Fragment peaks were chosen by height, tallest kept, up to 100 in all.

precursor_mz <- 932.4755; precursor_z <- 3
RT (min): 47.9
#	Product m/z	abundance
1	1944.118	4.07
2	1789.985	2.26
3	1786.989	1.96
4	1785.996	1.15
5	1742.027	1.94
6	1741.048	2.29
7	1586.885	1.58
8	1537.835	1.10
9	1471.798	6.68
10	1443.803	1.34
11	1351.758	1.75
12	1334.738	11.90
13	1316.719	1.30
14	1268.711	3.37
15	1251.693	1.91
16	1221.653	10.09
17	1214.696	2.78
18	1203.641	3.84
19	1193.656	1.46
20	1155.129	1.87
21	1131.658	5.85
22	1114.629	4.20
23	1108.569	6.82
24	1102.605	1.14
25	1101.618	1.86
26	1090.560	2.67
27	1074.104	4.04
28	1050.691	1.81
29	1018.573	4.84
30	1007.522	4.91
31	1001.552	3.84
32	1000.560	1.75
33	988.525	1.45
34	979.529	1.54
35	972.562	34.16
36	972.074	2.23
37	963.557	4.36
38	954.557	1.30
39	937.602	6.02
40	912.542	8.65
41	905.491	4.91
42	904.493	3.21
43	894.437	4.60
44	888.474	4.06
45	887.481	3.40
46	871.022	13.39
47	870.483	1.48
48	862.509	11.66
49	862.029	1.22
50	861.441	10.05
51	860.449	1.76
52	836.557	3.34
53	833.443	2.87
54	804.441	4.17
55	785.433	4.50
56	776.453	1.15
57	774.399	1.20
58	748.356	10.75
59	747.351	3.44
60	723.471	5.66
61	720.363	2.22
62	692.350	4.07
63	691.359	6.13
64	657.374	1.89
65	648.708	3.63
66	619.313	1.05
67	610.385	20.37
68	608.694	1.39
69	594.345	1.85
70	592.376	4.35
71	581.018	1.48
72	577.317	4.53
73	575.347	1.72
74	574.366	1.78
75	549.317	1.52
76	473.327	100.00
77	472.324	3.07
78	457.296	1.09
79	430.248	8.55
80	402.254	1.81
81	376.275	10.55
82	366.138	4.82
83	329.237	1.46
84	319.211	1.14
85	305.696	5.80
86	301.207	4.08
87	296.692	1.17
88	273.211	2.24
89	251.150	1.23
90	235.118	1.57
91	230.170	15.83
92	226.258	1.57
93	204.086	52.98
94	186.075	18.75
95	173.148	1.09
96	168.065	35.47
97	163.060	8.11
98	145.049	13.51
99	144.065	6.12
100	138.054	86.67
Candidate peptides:
- (+229.16)-AEFN(+1054.37)ITLIHPK(+229.16) (confidence 0.90)
PTMs: a TMT 6/10/11-plex tag on the N-terminus, an N-glycan of composition HexNAc2Hex4 on N4 and a TMT 6/10/11-plex tag on K11
Formula: C116[13C]8H201N19[15N]2O50
Calculated mass: 2794.4040 Da
Error: +0.2 ppm
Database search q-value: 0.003
Source protein: Aminopeptidase N (ANPEP, P15144)
Position in protein: 231-241
Protein's organism: Homo sapiens
Precursor neutral mass: 2794.405 Da
Identified fragments: y1 (376.275) | y2 (473.327) | y3 (610.385) | y3++ (305.696) | y4 (723.471) | y5 (836.557) | y6 (937.602) | y7 (1050.691) | b1 (301.207) | b2 (430.248) | b3 (577.317) | b4 (691.359) | b5 (804.441) | b6 (905.491) | b7 (1018.573) | b8 (1131.658) | b9 (1268.711) | y3-H2O (592.376) | b6-H2O (887.481) | b7-H2O (1000.560) | b7-NH3 (1001.552) | b8-NH3 (1114.629) | b9-NH3 (1251.693) | a1 (273.211) | a2 (402.254) | a3 (549.317) | a5 (776.453) | HexNAc fragment oxonium (138.054) | HexNAc fragment oxonium (144.065) | HexNAc-2H2O oxonium (168.065) | HexNAc-H2O oxonium (186.075) | HexNAc oxonium (204.086) | HexHexNAc oxonium (366.138) | Y0+++ (581.018) | Y1+++ (648.708) | Y0++ (871.022) | Y1++ (972.562) | Y2++ (1074.104) | Y3++ (1155.129) | Y0 (1741.048) | Y1 (1944.118) | int(HP) (235.118) | int(IH) (251.150) | intact tag (230.170)

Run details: Origin (species): Homo sapiens. Sample conditions: strain: SaOS-2; material: osteosarcoma cells; tmt mix: MST4 overexpression and empty vector control, three replicates each. The peptides result from digestion with trypsin. Instrument and fragmentation method: Orbitrap Fusion, HCD.